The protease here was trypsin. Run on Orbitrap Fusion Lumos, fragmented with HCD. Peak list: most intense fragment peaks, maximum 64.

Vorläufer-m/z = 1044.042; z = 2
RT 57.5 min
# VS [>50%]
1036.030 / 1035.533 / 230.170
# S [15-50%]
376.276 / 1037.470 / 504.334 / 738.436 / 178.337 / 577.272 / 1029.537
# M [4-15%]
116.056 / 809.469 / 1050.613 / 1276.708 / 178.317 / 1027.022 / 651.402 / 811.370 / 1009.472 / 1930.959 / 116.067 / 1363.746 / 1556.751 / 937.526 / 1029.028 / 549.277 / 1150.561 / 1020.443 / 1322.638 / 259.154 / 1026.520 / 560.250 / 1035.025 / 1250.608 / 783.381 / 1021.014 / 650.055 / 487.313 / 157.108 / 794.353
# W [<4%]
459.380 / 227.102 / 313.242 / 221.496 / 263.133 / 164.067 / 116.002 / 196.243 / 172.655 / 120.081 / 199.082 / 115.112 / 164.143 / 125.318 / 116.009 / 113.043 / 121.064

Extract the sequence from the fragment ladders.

The precursor's neutral mass is 2086.069 Da, given m/z 1044.042 and charge 2+.

Stepping through the y ions from the C-terminus, beginning from water plus a proton (19.018):
y1 376.276: +357.258 = K(+229.16)
y2 504.334: +128.058 = Q
y3 651.402: +147.068 = F
y4 738.436: +87.034 = S
y5 809.469: +71.033 = A
y6 937.526: +128.057 = Q
y7 1050.613: +113.087 = L/I
y9 1276.708: +226.095 = a gap (could be E + P, in either order)
y10 1363.746: +87.038 = S
y? 1930.959: +567.213 = an open gap
Whole peptide (MH+) minus the last y ion: 156.12 = R

b series, N-terminal end first, starting from the mass of a proton (1.007):
b? 577.272: +576.265 = an open gap
b? 811.370: +234.098 = a gap (could be A + Y, or F + S, or H + P, in either order)
b? 1037.470: +226.100 = a gap (could be E + P, in either order)
b? 1150.561: +113.091 = L/I

From b 577.272, y 1930.959 and the neutral mass: 420.15 = an open gap
From b 577.272, y 1363.746 and the neutral mass: 147.07 = F

These steps get as far as R(420.15 Da)FS(226.100 Da)LQASFQK(+229.16), leaving the gaps open. L = Leu or Ile.

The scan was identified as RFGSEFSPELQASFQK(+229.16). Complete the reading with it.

420.15: FGSE, 420.164 by calculation
226.100: PE, 226.095 by calculation
Its calculated mass is 2086.069 Da, and the precursor gives 2086.069.

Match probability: 0.99
Annotated peaks:
- prec-NH3²⁺ isotope, 1036.030
- prec-NH3²⁺, 1035.533
- tag ion, 230.170
- y1, 376.276
- b9, 1037.470
- y2, 504.334
- y4, 738.436
- b5, 577.272
- y5, 809.469
- y7, 1050.613
- y9, 1276.708
- y3, 651.402
- b7, 811.370
- a9, 1009.472
- y15, 1930.959
- y10, 1363.746
- y6, 937.526
- a5, 549.277
- b10, 1150.561
- b9-NH3, 1020.443
- b5-NH3, 560.250
- prec-H2O²⁺, 1035.025
- b14-H2O²⁺, 783.381
- y2-NH3, 487.313
- b7-NH3, 794.353
- internal PE, 227.102
- imm F, 120.081